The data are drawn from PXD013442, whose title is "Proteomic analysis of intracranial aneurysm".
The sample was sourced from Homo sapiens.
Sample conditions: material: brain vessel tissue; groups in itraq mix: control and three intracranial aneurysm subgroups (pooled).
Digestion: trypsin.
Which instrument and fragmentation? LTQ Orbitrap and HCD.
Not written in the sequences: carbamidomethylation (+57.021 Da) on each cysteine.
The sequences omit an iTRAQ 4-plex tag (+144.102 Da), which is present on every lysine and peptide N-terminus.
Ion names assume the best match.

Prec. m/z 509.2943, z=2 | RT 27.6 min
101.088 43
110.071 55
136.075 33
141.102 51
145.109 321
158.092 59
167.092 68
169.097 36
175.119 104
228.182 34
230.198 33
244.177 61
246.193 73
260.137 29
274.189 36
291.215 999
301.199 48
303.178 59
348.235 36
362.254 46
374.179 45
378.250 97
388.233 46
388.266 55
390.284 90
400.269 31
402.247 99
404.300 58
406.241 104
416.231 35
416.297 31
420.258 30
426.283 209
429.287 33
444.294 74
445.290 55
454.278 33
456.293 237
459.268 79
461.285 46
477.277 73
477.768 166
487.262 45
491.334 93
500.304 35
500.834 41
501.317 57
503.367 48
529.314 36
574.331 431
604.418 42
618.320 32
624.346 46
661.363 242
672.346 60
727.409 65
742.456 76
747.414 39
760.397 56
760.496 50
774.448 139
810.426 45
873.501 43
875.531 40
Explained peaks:
* 175.119 = y1
* 303.178 = y3
* 618.320 = y6
* 760.397 = y8
* 400.269 = b3
* 158.092 = y1-NH3
* 230.198 = a1
* 145.109 = tag ion
Candidates:
* LAASLDGAR (0.90)
Modified residues: only the fixed ones
Backbone bonds with an ion: 4 of 8
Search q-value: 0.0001
From protein: Laminin subunit alpha-5 (LAMA5, O15230)
Protein's organism: Homo sapiens
Measured neutral mass: 1016.574 Da